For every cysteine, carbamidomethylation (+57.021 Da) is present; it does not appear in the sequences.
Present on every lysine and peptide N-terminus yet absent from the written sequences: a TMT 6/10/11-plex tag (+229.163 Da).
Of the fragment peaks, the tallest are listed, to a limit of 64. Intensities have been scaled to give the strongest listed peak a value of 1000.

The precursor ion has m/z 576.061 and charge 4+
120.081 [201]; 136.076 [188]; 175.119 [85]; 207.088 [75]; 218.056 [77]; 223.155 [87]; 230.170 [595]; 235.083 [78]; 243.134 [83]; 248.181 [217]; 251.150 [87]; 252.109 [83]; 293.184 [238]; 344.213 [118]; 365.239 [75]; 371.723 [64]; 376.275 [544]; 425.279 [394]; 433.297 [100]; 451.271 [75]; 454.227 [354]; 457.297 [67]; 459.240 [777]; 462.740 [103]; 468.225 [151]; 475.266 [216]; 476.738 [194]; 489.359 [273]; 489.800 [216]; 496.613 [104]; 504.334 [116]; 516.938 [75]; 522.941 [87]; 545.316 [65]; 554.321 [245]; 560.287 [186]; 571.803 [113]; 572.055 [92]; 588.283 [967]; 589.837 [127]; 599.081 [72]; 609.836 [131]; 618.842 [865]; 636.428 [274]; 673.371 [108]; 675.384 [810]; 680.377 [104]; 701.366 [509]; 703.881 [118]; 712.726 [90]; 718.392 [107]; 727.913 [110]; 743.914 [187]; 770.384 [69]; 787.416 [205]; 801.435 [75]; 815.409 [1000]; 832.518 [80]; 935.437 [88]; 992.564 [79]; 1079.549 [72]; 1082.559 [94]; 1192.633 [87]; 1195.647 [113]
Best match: NDELNHLEEEGRFLK - 0.99
Calculated monoisotopic mass: 2300.2167 Da
Explained intensity: 72%
Backbone bonds with an ion: 13 of 14
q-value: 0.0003
Organism: Homo sapiens
Residues the ladder does not order: G11-R12
Assignments: 815.41 b(5) | 588.28 b(3) | 618.84 y(8)^2+ | 675.38 y(9)^2+ | 459.24 b(2) | 230.17 cleaved tag | 376.28 y(1) | 701.37 b(4) | 425.28 y(5)^2+ | 636.43 y(3) | 489.36 y(2) | 554.32 y(7)^2+ | 489.80 y(6)^2+ | 787.42 a(5) | 120.08 immonium F | 476.74 b(6)^2+ | 743.91 y(10)^2+ | 560.29 a(3) | 468.23 b(6)-NH3^2+ | 609.84 y(8)-H2O^2+ | 344.21 b(1) | 571.80 precursor-NH3^4+ | 673.37 a(4) | 572.06 precursor-NH3^4+ isotope | 935.44 b(6)-NH3 | 251.15 internal-HL | 223.16 internal-HL-CO | 243.13 internal-EL | 252.11 internal-NH | 832.52 y(5)-NH3 | 545.32 y(7)-H2O^2+

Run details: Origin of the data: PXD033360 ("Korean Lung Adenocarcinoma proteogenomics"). Taxonomy: Homo sapiens. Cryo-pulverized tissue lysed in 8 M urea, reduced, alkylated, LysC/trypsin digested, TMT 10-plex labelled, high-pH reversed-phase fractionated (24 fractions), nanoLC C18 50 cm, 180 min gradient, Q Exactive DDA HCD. enzyme=trypsin. The peptide ions were fragmented by HCD; the mass spectrometer was Q Exactive.